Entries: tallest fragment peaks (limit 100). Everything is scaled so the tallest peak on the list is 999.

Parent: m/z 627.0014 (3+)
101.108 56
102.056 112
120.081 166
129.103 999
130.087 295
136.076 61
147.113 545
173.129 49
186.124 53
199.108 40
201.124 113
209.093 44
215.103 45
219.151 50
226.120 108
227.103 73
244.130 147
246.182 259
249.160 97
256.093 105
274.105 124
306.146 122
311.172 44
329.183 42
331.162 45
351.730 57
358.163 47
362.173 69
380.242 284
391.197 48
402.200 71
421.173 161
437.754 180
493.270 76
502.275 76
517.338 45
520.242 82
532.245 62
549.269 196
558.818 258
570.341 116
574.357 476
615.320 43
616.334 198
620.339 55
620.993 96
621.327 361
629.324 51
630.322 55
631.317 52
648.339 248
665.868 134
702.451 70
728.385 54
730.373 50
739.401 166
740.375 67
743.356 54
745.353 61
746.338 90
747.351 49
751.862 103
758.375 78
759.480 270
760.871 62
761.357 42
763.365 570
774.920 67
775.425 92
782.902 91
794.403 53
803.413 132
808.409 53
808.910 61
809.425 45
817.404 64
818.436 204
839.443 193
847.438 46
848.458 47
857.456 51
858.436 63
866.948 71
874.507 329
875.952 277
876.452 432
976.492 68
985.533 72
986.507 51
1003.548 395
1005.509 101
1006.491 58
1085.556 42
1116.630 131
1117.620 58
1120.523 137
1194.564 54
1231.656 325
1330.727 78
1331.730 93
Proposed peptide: KDSAFVDIEDGKGGTIVK (99%)
Precursor mass error: +4.7 ppm; Backbone bonds with an ion: 16 of 17; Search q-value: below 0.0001; Order taken from the database: G14-T15
Peak labels:
- a1+, 101.108
- Imm-E, 102.056
- Imm-F, 120.081
- y1-H2O+, 129.103
- y1-NH3+, 130.087
- y1+, 147.113
- GK internal, 186.124
- VD internal, 215.103
- b2-H2O+, 226.120
- b2-NH3+, 227.103
- b2+, 244.130
- y2+, 246.182
- DSA-H2O internal, 256.093
- DSA internal, 274.105
- SAF internal, 306.146
- GGTI internal, 329.183
- b3+, 331.162
- y7++, 351.730
- DIE internal, 358.163
- FVD internal, 362.173
- y8++, 380.242
- b4+, 402.200
- DSAF internal, 421.173
- y9++, 437.754
- y10-H2O++, 493.270
- y10++, 502.275
- y5+, 517.338
- b5-NH3+, 532.245
- b5+, 549.269
- y11++, 558.818
- y6+, 574.357
- y12++, 616.334
- a6+, 620.339
- parent-H2O+++, 620.993
- parent-NH3+++, 621.327
- b6-H2O+, 630.322
- b6-NH3+, 631.317
- b6+, 648.339
- y13++, 665.868
- y7+, 702.451
- y14++, 739.401
- b7-H2O+, 745.353
- b7-NH3+, 746.338
- b15-H2O++, 751.862
- y8+, 759.480
- b15++, 760.871
- b7+, 763.365
- y15++, 774.920
- y15++ isotope, 775.425
- b16-H2O++, 808.409
- b16-H2O++ isotope, 808.910
- y16-H2O++, 809.425
- b16++, 817.404
- y16++, 818.436
- a8+, 848.458
- b8-H2O+, 858.436
- b17++, 866.948
- y9+, 874.507
- y17++, 875.952
- b8+, 876.452
- y10-H2O+, 985.533
- y10+, 1003.548
- y11+, 1116.630
- b10+, 1120.523
- y12+, 1231.656
- y13+, 1330.727
- y13+ isotope, 1331.730

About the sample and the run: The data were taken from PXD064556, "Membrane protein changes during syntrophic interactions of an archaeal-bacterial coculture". Species listed for the study: Nitratidesulfovibrio vulgaris str. Hildenborough and Methanococcus maripaludis S2. Sample conditions: material: whole cells; medium: CCMA medium, anaerobic, 37 °C; time: stationary phase. Digest: trypsin. Spectra from Orbitrap Exploris 480, fragmentation method HCD.